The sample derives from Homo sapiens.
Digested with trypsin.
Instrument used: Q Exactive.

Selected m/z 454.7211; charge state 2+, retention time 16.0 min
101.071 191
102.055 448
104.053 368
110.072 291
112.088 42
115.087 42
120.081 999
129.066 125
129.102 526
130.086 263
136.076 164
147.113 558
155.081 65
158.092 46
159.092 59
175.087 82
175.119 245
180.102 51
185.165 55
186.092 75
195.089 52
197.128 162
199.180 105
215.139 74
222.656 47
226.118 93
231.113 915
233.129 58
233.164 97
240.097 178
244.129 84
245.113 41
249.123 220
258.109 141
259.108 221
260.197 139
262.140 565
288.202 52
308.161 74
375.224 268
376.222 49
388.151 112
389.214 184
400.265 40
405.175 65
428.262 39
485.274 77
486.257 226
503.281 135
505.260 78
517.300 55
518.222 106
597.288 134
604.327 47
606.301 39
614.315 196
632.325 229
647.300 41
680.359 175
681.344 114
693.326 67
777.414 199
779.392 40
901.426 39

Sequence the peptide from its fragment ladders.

For precursor m/z 454.7211 and charge 2+: neutral mass 907.428 Da.

The y ions, taken from the C-terminus, build up from water plus a proton (19.018):
y1 147.113: +128.095 = K
y2 262.140: +115.027 = D
y3 375.224: +113.084 = L/I
y4 503.281: +128.057 = Q
y5 632.325: +129.044 = E
y6 779.392: +147.067 = F
From the final y ion to the full peptide (MH+): 129.04 = E

Calculated mass 907.429 Da; matched peptide EFEQIDK. The mass differences alone cannot distinguish L from I.

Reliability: 99%
Peak annotations: 147.113 (y1), 262.140 (y2), 375.224 (y3), 503.281 (y4), 632.325 (y5), 779.392 (y6), 647.300 (b5), 129.102 (y1-18), 130.086 (y1-17), 244.129 (y2-18), 245.113 (y2-17), 485.274 (y4-18), 486.257 (y4-17), 614.315 (y5-18), 259.108 (b2-18), 388.151 (b3-18), 102.055 (a1), 249.123 (a2), 240.097 (EQ-18 internal), 258.109 (EQ internal), 405.175 (FEQ internal), 101.071 (Q immonium), 120.081 (F immonium)